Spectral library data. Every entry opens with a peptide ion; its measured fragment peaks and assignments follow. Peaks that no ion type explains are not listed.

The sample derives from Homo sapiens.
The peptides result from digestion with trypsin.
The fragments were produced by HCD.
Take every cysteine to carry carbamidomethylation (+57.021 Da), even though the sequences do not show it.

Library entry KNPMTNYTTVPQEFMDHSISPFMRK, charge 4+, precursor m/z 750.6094
129.1020 / 155 (y1-H2O)
136.0754 / 206 (imm. Y)
147.1123 / 25 (y1)
185.0906 / 30 (internal SP)
226.1170 / 86 (b2-NH3)
355.1595 / 72 (internal PQE)
466.7174 / 33 (b8-H2O++)
471.2385 / 31 (b4)
517.2413 / 152 (b9-H2O++)
566.7745 / 59 (b10-H2O++)
617.2950 / 162 (y15+++)
617.6287 / 234 (y15+++ iso1)
669.3041 / 75 (b6-NH3)
678.3749 / 109 (y5)
686.3264 / 138 (b6)
748.2898 / 34 (internal PQEFMD)
765.3992 / 109 (y6)
804.3627 / 68 (y13-NH3++)
849.3906 / 82 (b7)
868.4031 / 72 (y14-NH3++)
878.4855 / 36 (y7)
916.4299 / 98 (y15-H2O++)
925.4388 / 1000 (y15++)
932.4365 / 32 (b8-H2O)
950.4288 / 33 (b8)
965.5173 / 99 (y8)
974.9670 / 74 (y16++)
1025.4950 / 86 (y17++)
1033.4780 / 191 (b9-H2O)
1051.4988 / 113 (b9)
1052.4828 / 85 (b18-H2O++)
1076.0034 / 32 (y18++)
1102.5953 / 101 (y9)
1150.5541 / 84 (b10)
1217.6202 / 28 (y10)
Estimated confidence: 99%